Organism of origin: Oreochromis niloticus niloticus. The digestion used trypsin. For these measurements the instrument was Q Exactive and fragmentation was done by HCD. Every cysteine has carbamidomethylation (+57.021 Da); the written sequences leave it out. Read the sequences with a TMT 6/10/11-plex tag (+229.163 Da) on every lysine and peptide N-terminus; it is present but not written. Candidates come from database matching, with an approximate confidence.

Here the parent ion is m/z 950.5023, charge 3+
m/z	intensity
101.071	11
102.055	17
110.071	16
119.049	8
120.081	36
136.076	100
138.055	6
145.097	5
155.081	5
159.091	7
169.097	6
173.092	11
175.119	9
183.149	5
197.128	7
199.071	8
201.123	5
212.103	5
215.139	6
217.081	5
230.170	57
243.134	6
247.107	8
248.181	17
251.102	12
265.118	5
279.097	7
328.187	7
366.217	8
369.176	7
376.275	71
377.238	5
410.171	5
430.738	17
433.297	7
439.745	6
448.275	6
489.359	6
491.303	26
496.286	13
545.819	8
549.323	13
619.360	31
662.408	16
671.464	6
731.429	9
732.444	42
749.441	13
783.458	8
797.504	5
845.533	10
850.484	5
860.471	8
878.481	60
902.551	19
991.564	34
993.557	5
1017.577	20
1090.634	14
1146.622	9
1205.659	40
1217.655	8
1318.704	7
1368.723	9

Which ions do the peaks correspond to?
101.07: Q immonium
102.06: E immonium
120.08: F immonium
136.08: Y immonium
145.10: int AT-28
155.08: int AT-18
173.09: int AT
197.13: int TL-18
199.07: int SE-18
201.12: int LS
215.14: int TL
217.08: int SE
230.17: whole tag
243.13: int EL
247.11: int YT-18
251.10: int DY-28
265.12: int YT
279.10: int DY
328.19: int LVD
376.28: y1
377.24: b1
448.28: b2
491.30: y2
549.32: b3
619.36: y3
662.41: b4
731.43: b5-18
732.44: y4
749.44: b5
845.53: y5
850.48: a6
860.47: b6-18
878.48: b6
902.55: y6
991.56: b7
1017.58: y7
1090.63: b8
1146.62: y8
1205.66: b9
1217.66: y9
1318.70: y10
1368.72: b10

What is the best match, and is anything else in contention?
FATLSELVDYYTAEN[Deamidated]GILQDK
How sure: 99%